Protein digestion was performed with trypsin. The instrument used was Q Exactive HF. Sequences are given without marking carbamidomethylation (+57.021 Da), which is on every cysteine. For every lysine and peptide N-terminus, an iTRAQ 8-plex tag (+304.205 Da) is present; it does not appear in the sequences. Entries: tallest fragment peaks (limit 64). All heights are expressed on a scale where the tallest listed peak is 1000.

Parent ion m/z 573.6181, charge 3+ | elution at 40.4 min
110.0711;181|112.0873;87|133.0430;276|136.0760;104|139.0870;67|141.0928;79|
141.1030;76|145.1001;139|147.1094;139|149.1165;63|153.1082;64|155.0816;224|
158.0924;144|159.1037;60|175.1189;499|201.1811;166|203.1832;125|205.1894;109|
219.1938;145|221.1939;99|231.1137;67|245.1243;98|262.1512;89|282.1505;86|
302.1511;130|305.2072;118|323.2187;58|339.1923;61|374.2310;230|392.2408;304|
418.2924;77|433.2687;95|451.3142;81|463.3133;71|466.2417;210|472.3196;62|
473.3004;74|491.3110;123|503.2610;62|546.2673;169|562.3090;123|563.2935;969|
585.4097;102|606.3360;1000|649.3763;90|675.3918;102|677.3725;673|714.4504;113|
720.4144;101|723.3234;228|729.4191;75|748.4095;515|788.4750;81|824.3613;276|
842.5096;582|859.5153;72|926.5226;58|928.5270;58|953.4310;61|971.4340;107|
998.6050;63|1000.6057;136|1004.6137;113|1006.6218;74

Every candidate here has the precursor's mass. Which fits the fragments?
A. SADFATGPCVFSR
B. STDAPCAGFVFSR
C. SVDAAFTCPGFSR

Option: C; peptide: SVDAAFTCPGFSR.

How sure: confident
Annotation: 175.1189 -> y1, 262.1512 -> y2, 466.2417 -> y4, 563.2935 -> y5, 282.1505 -> y5 2+, 723.3234 -> y6, 824.3613 -> y7, 971.4340 -> y8, 392.2408 -> b1, 491.3110 -> b2, 606.3360 -> b3, 677.3725 -> b4, 748.4095 -> b5, 158.0924 -> y1-NH3, 245.1243 -> y2-NH3, 546.2673 -> y5-NH3, 953.4310 -> y8-H2O, 473.3004 -> b2-H2O, 463.3133 -> a2, 649.3763 -> a4, 720.4144 -> a5, 155.0816 -> int. PG, 302.1511 -> int. PGF, 112.0873 -> Imm-R-NH3, 133.0430 -> Imm-C(cam)